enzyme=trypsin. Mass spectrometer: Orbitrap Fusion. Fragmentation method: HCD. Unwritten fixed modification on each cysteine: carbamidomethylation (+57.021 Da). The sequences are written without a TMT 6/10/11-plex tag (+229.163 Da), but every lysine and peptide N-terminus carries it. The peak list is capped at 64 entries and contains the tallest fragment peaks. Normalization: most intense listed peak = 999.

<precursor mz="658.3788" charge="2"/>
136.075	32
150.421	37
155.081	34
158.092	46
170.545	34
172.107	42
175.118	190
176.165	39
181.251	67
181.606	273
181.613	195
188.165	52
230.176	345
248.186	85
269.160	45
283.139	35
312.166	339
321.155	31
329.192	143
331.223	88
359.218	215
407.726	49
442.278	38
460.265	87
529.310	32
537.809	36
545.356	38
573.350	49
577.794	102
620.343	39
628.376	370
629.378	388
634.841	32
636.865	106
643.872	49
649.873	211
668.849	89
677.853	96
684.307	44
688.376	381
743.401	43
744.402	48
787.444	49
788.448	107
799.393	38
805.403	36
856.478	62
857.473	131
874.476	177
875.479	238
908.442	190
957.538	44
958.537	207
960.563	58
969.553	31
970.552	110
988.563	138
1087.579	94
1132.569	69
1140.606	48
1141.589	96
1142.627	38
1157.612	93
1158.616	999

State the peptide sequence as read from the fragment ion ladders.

With m/z 658.3788 and charge 2+, the precursor has a neutral mass of 1314.743 Da.

In the y series, reading runs from the C-terminus and begins at water plus a proton (19.018):
y1 175.118: +156.100 = R
y3 329.192: +154.074 = a gap that could be G + P
y4 442.278: +113.086 = L/I
y5 529.310: +87.032 = S
y6 628.376: +99.066 = V
y7 743.401: +115.025 = D
y8 856.478: +113.077 = L/I
y9 957.538: +101.060 = T
The gap from the last y ion to the whole peptide (MH+) is 358.21, which corresponds to E with the terminal +229.16

b series, N-terminal residue first, counted from a proton (1.007):
b1 359.218: +358.211 = E with the terminal +229.16
b2 460.265: +101.047 = T
b3 573.350: +113.085 = L/I
b4 688.376: +115.026 = D
b5 787.444: +99.068 = V
b6 874.476: +87.032 = S

The steps fix ETLDVSL(154.074 Da)R, where a mass stands for residues that they leave open. L stands for leucine or isoleucine, which have the same mass.

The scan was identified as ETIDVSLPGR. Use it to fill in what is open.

154.074 = PG (calculated 154.074)
The whole peptide comes to 1314.735 Da, against 1314.743 measured.

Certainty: 0.99
Fragment matches:
175.118 → y1
329.192 → y3
442.278 → y4
529.310 → y5
628.376 → y6
743.401 → y7
856.478 → y8
957.538 → y9
359.218 → b1
460.265 → b2
573.350 → b3
688.376 → b4
787.444 → b5
874.476 → b6
158.092 → y1-NH3
312.166 → y3-NH3
969.553 → b7-H2O
331.223 → a1
545.356 → a3
649.873 → precursor-NH3(2+)